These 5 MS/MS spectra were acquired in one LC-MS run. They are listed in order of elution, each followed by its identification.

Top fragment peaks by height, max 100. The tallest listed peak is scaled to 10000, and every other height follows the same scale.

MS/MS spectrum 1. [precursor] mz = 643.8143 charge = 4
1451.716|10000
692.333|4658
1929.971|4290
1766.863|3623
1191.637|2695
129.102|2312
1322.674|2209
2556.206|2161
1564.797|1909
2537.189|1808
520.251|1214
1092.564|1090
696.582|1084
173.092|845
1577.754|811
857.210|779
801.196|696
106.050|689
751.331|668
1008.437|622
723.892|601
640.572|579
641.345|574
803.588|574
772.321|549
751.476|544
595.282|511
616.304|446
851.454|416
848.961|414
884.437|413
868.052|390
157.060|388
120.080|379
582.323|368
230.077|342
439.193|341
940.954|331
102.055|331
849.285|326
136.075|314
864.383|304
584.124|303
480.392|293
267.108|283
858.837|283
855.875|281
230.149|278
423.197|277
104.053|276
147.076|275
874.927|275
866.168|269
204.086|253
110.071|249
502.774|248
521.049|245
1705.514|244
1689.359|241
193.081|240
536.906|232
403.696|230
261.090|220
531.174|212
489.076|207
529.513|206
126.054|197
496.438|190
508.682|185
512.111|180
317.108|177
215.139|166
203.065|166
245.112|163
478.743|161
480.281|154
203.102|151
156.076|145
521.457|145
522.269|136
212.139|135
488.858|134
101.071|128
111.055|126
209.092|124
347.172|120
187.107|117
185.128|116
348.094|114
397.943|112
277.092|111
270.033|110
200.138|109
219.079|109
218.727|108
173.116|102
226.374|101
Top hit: KSVESRELYVMEISDNPGVHEPG, 90%
Annotated peaks: 102.055 (immonium E); 104.053 (immonium M); 110.071 (immonium H); 136.075 (immonium Y); 173.092 (y2); 187.107 (int. SV); 203.065 (int. SD); 230.077 (int. DN); 261.090 (int. ME); 267.108 (int. HE); 317.108 (int. SDN); 403.696 (y8^2); 423.197 (int. GVHE); 439.193 (y4); 520.251 (y5-18); 522.269 (b13^3); 595.282 (y6); 692.333 (y7); 874.927 (b15-18^2); 940.954 (b16^2); 1008.437 (y10); 1092.564 (b9); 1191.637 (b10); 1322.674 (b11); 1451.716 (b12); 1564.797 (b13); 1766.863 (b15)

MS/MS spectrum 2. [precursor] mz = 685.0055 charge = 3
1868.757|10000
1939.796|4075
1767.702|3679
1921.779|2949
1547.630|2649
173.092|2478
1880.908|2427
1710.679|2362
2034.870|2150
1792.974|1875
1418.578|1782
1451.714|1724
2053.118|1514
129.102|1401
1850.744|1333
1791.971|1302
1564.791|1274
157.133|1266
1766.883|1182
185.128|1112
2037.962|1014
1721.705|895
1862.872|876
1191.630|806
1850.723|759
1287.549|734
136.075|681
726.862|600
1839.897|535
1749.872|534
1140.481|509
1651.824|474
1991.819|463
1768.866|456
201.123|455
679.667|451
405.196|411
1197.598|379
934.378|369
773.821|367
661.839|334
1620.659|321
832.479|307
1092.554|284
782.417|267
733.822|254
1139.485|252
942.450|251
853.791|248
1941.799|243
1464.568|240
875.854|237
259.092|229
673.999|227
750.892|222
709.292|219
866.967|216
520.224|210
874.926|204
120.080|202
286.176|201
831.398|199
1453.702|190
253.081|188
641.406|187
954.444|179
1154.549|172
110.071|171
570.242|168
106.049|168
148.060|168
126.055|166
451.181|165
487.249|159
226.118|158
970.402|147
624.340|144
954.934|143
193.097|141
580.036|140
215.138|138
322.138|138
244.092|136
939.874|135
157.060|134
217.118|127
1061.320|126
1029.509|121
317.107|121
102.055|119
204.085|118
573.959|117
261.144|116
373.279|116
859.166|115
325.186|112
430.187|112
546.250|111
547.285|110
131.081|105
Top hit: KSVESRELYVMEISDNPG, 90%
Annotated peaks: 102.055 (immonium E); 136.075 (immonium Y); 173.092 (y2); 661.839 (b11^2); 874.926 (b15-18^2); 954.444 (y17-17^2); 1092.554 (b9); 1191.630 (b10); 1451.714 (b12); 1564.791 (b13); 1651.824 (b14); 1766.883 (b15); 1862.872 (b16-18); 1880.908 (b16)

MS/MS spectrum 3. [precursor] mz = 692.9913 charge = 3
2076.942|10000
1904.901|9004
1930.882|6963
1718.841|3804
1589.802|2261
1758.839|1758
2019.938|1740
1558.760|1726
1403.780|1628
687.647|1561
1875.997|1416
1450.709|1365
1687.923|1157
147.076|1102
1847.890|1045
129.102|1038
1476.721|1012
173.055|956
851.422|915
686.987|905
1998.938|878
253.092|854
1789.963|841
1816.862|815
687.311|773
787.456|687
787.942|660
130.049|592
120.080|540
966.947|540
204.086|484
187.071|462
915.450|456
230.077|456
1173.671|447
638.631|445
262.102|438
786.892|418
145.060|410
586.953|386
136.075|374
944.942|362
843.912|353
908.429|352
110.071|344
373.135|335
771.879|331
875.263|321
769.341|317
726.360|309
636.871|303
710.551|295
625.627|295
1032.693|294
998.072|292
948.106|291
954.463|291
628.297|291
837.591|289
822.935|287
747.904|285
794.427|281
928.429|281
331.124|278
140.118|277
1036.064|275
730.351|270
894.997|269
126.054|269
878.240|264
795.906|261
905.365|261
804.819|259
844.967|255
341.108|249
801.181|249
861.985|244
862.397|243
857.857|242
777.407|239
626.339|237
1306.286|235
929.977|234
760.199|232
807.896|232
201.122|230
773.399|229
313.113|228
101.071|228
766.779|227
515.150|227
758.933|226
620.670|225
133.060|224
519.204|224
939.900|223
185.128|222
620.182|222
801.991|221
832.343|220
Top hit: GDGEEIERFFKLHQEDQ, 99%
Annotated peaks: 101.071 (immonium Q); 110.071 (immonium H); 120.080 (immonium F); 130.049 (y1-17); 145.060 (a2); 147.076 (y1); 173.055 (b2); 187.071 (int. GE); 230.077 (b3); 262.102 (y2); 341.108 (b4-18); 373.135 (y3-18); 519.204 (y4); 686.987 (prec-18^3); 687.311 (prec-17^3); 687.647 (prec-17^3 M+1); 730.351 (y11-17^2); 769.341 (y6); 786.892 (y12-17^2); 843.912 (b14^2); 851.422 (y13-17^2); 908.429 (b15^2); 915.450 (y14-18^2); 1476.721 (y11); 1558.760 (b13); 1589.802 (y12); 1718.841 (y13); 1847.890 (y14); 1904.901 (y15); 1930.882 (b16); 2019.938 (y16); 2076.942 (prec)

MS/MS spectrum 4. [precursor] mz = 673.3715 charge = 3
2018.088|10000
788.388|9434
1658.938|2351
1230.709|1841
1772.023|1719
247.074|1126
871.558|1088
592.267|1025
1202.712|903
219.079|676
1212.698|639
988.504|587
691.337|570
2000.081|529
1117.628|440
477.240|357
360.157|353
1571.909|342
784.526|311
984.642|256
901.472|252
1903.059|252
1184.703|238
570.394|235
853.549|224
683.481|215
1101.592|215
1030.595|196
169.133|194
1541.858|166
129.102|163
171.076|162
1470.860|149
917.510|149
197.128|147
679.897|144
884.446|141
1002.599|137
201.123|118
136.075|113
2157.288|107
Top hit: DMISTLKKISIPVDTSNR, 99%
Annotated peaks: 169.133 (int. PV-28); 197.128 (int. PV); 201.123 (int. IS); 219.079 (a2); 247.074 (b2); 360.157 (b3); 477.240 (y4); 592.267 (y5); 691.337 (y6); 788.388 (y7); 884.446 (y8-17); 901.472 (y8); 917.510 (b8); 988.504 (y9); 1002.599 (a9); 1030.595 (b9); 1101.592 (y10); 1117.628 (b10); 1202.712 (a11); 1212.698 (b11-18); 1230.709 (b11); 1470.860 (y13); 1541.858 (b14); 1571.909 (y14); 1658.938 (y15); 1772.023 (y16); 1903.059 (y17); 2018.088 (prec)

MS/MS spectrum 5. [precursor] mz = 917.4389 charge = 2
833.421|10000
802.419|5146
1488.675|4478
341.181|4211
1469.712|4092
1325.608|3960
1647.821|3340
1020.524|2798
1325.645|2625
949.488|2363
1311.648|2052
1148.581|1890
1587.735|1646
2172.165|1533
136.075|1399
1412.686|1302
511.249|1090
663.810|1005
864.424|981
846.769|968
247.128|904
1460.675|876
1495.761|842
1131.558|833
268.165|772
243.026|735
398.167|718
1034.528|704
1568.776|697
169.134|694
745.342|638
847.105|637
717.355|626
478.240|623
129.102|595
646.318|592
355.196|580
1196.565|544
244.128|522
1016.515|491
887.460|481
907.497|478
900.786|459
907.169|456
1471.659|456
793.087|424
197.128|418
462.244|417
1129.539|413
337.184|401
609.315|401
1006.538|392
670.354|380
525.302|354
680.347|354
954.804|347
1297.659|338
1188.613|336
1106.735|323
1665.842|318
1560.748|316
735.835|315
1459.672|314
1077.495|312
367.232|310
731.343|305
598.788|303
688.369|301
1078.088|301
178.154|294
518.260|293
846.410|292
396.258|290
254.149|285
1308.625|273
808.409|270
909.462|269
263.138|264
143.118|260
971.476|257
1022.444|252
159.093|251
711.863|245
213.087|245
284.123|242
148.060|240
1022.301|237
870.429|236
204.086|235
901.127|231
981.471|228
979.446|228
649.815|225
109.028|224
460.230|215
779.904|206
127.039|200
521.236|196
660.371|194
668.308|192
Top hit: DPANIKWGDAGAEYVVE, 99%
Annotated peaks: 136.075 (immonium Y); 148.060 (y1); 159.093 (immonium W); 213.087 (b2); 247.128 (y2); 284.123 (b3); 398.167 (b4); 511.249 (b5); 598.788 (b12^2); 735.835 (b14-18^2); 1196.565 (b12); 1325.608 (b13); 1460.675 (a14); 1488.675 (b14); 1587.735 (b15)

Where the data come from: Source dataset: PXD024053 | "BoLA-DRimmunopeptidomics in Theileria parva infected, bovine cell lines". Biological source: Bos taurus. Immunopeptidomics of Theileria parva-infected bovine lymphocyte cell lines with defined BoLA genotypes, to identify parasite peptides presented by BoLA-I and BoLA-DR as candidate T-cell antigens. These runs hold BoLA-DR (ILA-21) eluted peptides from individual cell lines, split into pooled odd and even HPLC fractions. Digestion: none; peptides measured without protease treatment.